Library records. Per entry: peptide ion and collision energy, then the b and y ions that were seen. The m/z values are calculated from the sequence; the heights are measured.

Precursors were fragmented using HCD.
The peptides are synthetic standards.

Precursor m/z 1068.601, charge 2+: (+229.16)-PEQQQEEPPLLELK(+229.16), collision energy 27
376.276 ... 67 <y1>
456.266 ... 33 <b2>
489.360 ... 50 <y2>
584.324 ... 17 <b3>
618.402 ... 33 <y3>
712.383 ... 17 <b4>
731.486 ... 17 <y4>
840.441 ... 17 <b5>
969.484 ... 33 <b6>
1038.676 ... 100 <y7>
1098.526 ... 83 <b7>

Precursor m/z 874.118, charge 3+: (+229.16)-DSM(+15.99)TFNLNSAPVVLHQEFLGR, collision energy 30
175.119 ... 7 <y1>
232.140 ... 9 <y2>
345.197 ... 4 <b1>
345.224 ... 4 <y3>
432.229 ... 4 <b2>
443.730 ... 29 <y7²⁺>
492.293 ... 13 <y4>
500.272 ... 11 <y8²⁺>
549.806 ... 13 <y9²⁺>
579.265 ... 13 <b3>
621.336 ... 16 <y5>
647.867 ... 82 <y11²⁺>
680.312 ... 31 <b4>
683.385 ... 13 <y12²⁺>
726.902 ... 7 <y13²⁺>
749.394 ... 31 <y6>
783.923 ... 4 <y14²⁺>
827.381 ... 24 <b5>
886.453 ... 56 <y7>
941.424 ... 44 <b6>
999.537 ... 40 <y8>
1054.508 ... 20 <b7>
1098.605 ... 22 <y9>
1168.551 ... 7 <b8>
1197.674 ... 9 <y10>
1255.583 ... 7 <b9>
1294.727 ... 100 <y11>
1326.620 ... 22 <b10>
1365.764 ... 9 <y12>
1452.796 ... 7 <y13>
1566.839 ... 4 <y14>

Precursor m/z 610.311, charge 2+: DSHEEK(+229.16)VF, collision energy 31
166.086 ... 6 <y1>
340.125 ... 29 <b3>
469.168 ... 21 <b4>
478.238 ... 88 <b6²⁺>
509.282 ... 78 <y6²⁺>
527.772 ... 77 <b7²⁺>
552.798 ... 22 <y7²⁺>
598.210 ... 15 <b5>
622.413 ... 33 <y3>
751.455 ... 70 <y4>
880.498 ... 100 <y5>

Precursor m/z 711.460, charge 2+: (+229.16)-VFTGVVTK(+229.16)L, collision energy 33
329.239 ... 100 <b1>
476.307 ... 44 <b2>
489.360 ... 18 <y2>
577.355 ... 32 <b3>
590.407 ... 44 <y3>
634.376 ... 19 <b4>
645.913 ... 63 <b8²⁺>
689.476 ... 68 <y4>
733.445 ... 41 <b5>
788.544 ... 12 <y5>
832.513 ... 25 <b6>
845.566 ... 37 <y6>
933.561 ... 8 <b7>
946.613 ... 34 <y7>
1093.682 ... 68 <y8>

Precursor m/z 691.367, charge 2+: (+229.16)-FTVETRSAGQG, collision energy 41
204.098 ... 8 <y2>
261.119 ... 8 <y3>
332.156 ... 2 <y4>
377.239 ... 48 <b1>
419.188 ... 4 <y5>
478.286 ... 60 <b2>
482.277 ... 15 <b6²⁺>
525.793 ... 3 <b7²⁺>
561.311 ... 1 <b8²⁺>
575.290 ... 16 <y6>
577.355 ... 56 <b3>
589.822 ... 4 <b9²⁺>
653.851 ... 4 <b10²⁺>
676.337 ... 100 <y7>
706.397 ... 90 <b4>
805.380 ... 17 <y8>
807.445 ... 23 <b5>
904.448 ... 22 <y9>
1005.496 ... 50 <y10>

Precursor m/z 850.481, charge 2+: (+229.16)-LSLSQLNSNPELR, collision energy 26
175.119 ... 49 <y1>
288.203 ... 100 <y2>
343.254 ... 86 <b1>
430.286 ... 41 <b2>
514.298 ... 43 <y4>
543.370 ... 45 <b3>
628.341 ... 12 <y5>
630.402 ... 25 <b4>
715.373 ... 16 <y6>
758.461 ... 34 <b5>
829.416 ... 37 <y7>
871.545 ... 37 <b6>
942.500 ... 26 <y8>
985.588 ... 20 <b7>
1070.559 ... 21 <y9>
1072.620 ... 16 <b8>
1157.591 ... 55 <y10>
1186.663 ... 61 <b9>
1270.675 ... 23 <y11>
1357.707 ... 81 <y12>
1412.758 ... 59 <b11>
1525.842 ... 20 <b12>